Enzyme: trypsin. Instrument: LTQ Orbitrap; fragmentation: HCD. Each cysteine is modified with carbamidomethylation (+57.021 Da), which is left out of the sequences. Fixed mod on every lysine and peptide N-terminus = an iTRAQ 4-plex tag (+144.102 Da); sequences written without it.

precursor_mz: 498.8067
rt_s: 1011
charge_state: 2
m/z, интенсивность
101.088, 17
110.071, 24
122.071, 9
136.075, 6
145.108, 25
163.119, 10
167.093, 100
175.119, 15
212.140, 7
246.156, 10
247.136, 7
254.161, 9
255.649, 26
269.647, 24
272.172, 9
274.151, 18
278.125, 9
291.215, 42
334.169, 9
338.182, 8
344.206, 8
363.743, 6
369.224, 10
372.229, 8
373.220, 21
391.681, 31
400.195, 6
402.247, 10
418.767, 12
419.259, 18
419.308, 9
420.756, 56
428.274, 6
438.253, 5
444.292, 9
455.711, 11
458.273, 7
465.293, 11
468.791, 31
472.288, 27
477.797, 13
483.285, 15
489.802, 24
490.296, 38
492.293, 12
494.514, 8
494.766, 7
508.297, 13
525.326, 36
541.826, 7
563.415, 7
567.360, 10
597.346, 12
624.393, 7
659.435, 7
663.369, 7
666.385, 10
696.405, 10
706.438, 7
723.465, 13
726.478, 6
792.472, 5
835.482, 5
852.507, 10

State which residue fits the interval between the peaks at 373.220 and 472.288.
The residue matching the gap of 99.068 is valine (V), residue mass 99.068.

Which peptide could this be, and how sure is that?
EVVPRPR
Conf.: 99%

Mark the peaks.
490.296 -> prec-NH3++ | 525.326 -> y4 | 472.288 -> b3 | 145.108 -> cleaved tag | 489.802 -> prec-H2O++ | 373.220 -> b2 | 274.151 -> b1 | 175.119 -> y1 | 508.297 -> y4-NH3 | 723.465 -> y6 | 246.156 -> a1 | 272.172 -> y2 | 254.161 -> y2-H2O | 444.292 -> a3 | 624.393 -> y5 | 706.438 -> y6-NH3 | 428.274 -> y3

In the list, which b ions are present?
b1, b2 and b3.

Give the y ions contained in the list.
y1, y2, y3, y4, y5 and y6.

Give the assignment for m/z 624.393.
That peak, m/z 624.393, is y5: the last 5 residues (VPRPR), charge 1+.